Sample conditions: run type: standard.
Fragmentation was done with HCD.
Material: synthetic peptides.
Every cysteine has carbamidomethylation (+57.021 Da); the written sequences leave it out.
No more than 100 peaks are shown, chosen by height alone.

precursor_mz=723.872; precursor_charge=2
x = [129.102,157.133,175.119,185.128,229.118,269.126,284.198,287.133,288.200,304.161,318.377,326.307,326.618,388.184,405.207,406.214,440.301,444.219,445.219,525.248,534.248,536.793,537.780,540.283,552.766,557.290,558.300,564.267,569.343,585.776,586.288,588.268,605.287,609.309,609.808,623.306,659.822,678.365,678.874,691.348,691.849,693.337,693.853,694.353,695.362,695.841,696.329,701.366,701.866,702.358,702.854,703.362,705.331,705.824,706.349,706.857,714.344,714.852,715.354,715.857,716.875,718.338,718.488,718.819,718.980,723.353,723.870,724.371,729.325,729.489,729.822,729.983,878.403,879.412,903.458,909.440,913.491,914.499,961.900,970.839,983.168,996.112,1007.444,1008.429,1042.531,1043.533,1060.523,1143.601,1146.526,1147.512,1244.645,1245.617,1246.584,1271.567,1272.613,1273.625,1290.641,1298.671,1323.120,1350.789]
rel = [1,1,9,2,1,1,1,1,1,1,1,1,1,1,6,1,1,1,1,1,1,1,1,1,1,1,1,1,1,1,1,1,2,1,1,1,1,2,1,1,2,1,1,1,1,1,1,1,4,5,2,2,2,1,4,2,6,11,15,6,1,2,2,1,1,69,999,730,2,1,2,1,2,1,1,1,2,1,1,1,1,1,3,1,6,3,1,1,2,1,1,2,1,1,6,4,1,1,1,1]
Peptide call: ALVRECLAETER, 0.99
Mods: only the fixed ones; Formula: C59H103N19O21S; Theoretical neutral mass: 1445.7297 Da; Matched intensity: 91%
Ion assignments:
y1	175.119
y2	304.161
y3	405.207
y4	534.248
y5	605.287
y7	878.403
y8	1007.444
b2	185.128
b3	284.198
b4	440.301
b5	569.343
b8	913.491
b9	1042.531
b11	1272.613
y2-NH3	287.133
y3-NH3	388.184
y5-NH3	588.268
y9-NH3	1146.526
y10-NH3++	623.306
a2	157.133
p-NH3++	715.354
p++	723.870
y3 M+1	406.214
p-NH3++ M+1	715.857
p++ M+1	724.371
y7 M+1	879.412
b8 M+1	914.499
b9 M+1	1043.533
b11 M+1	1273.625